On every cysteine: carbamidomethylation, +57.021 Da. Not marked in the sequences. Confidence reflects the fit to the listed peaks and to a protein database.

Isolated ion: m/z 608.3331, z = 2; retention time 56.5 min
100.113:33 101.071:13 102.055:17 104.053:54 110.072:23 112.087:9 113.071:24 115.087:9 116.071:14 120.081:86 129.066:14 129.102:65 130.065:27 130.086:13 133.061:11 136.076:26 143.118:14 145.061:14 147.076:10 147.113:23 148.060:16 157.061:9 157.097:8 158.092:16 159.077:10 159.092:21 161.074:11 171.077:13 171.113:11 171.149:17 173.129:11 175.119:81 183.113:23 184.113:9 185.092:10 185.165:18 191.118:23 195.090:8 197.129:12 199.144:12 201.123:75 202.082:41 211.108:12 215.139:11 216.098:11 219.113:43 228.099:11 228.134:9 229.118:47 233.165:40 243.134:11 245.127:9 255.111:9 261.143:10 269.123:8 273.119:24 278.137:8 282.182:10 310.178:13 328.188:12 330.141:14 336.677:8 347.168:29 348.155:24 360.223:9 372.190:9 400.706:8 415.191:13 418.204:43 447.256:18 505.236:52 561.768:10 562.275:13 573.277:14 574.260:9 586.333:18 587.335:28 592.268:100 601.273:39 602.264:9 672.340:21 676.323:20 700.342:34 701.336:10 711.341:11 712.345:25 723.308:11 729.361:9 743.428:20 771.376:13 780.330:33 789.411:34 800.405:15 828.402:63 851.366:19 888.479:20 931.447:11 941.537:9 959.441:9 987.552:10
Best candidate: EVVVLNDSGGVK (99%)
Modifications: none; Molecular formula: C52H90N14O19; Theoretical neutral mass: 1214.6507 Da; Precursor mass error: +0.8 ppm; Share of listed intensity explained: 19%; Bond coverage: 8 of 11; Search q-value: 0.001; Precursor neutral mass: 1214.652 Da; Termini: one end was not made by the enzyme; Residues whose order the peaks leave open: E1-V2, G9-V11
Peak assignments: 102.06 = a1; 129.10 = y1-H2O; 130.09 = y1-NH3; 147.11 = y1; 201.12 = a2; 211.11 = b2-H2O; 229.12 = b2; 310.18 = b3-H2O; 328.19 = b3; 360.22 = y4; 447.26 = y5; 562.28 = y6; 676.32 = y7; 789.41 = y8; 888.48 = y9; 987.55 = y10

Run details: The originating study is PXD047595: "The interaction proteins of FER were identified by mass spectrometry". The material is from Arabidopsis thaliana. Conditions of this sample: genotype: FER-GFP transgenic; treatment: FER-GFP pull-down. Proteolytic enzyme: trypsin. Run on Q Exactive Plus, fragmented with HCD.